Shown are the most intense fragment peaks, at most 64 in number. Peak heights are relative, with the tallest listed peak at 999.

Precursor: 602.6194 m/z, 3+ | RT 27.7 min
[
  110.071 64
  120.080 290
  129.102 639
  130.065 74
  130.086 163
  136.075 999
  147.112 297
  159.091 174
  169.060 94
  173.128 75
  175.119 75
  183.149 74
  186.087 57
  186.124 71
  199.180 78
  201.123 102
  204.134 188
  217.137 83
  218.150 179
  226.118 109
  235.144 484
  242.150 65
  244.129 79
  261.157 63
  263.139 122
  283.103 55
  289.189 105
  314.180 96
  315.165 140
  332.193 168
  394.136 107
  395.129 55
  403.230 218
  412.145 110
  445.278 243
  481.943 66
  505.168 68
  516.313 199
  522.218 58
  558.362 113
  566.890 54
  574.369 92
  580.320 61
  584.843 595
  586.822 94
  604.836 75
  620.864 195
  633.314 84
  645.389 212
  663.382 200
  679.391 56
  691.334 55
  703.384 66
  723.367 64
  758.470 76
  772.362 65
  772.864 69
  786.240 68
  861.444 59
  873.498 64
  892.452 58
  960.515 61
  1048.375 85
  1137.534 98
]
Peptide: VYYDKDC[Methylthio]DLSIIQGK (0.99)
PTMs: methylthio (MMTS) blocking on C7
Elemental formula: C79H124N18O26S2
Measured neutral mass: 1804.836 Da
Residues the ladder does not order: V1-Y2, Y3-D4, D6-C7
Matched peaks: 147.11 is y1, 204.13 is y2, 332.19 is y3, 445.28 is y4, 558.36 is y5, 645.39 is y6, 758.47 is y7, 873.50 is y8, 1137.53 is y10, 633.31 is y11++, 772.36 is y13++, 263.14 is b2, 1048.38 is b8, 129.10 is y1-H2O, 130.09 is y1-NH3, 186.12 is y2-H2O, 314.18 is y3-H2O, 315.17 is y3-NH3, 235.14 is a2, 522.22 is int(YDKD), 136.08 is immonium Y, 772.86 is y13++ isotope

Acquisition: Digestion was done with trypsin. MS/MS on Orbitrap Exploris 480, fragmentation by HCD.